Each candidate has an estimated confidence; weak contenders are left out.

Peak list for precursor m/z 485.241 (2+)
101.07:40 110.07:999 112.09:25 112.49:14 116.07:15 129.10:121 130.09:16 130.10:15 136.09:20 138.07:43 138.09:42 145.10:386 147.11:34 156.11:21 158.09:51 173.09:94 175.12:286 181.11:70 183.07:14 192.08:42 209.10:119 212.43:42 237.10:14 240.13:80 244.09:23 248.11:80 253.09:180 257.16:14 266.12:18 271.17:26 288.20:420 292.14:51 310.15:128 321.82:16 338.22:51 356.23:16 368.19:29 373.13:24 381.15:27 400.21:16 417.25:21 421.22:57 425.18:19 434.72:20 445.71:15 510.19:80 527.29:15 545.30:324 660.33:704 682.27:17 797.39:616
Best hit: TAHDQELR
Probability: 99%
Calculated mass: 968.4676 Da | Cleavages seen: 7 of 7 | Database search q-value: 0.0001
Peak labels:
| m/z | ion |
|---|---|
| 110.07 | immonium H |
| 660.33 | y5 |
| 797.39 | y6 |
| 288.20 | y2 |
| 145.10 | a2 |
| 545.30 | y4 |
| 175.12 | y1 |
| 253.09 | internal HD |
| 310.15 | b3 |
| 209.10 | internal AH |
| 173.09 | b2 |
| 510.19 | internal HDQE |
| 181.11 | internal AH-CO |
| 158.09 | y1-NH3 |
| 292.14 | b3-H2O |
| 101.07 | immonium Q |
| 381.15 | internal HDQ |
| 271.17 | y2-NH3 |
| 112.09 | immonium R-NH3 |
| 373.13 | internal DQE |
| 244.09 | internal DQ |
| 417.25 | y3 |
| 434.72 | y7++ |
| 425.18 | b4 |
| 682.27 | b6 |
| 527.29 | y4-H2O |

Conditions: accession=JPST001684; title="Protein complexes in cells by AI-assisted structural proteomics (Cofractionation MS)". The specimen is from Bacillus subtilis subsp. subtilis str. 168. Sample details: strain: 168. The digest was prepared with trypsin. Instrument used: Q Exactive.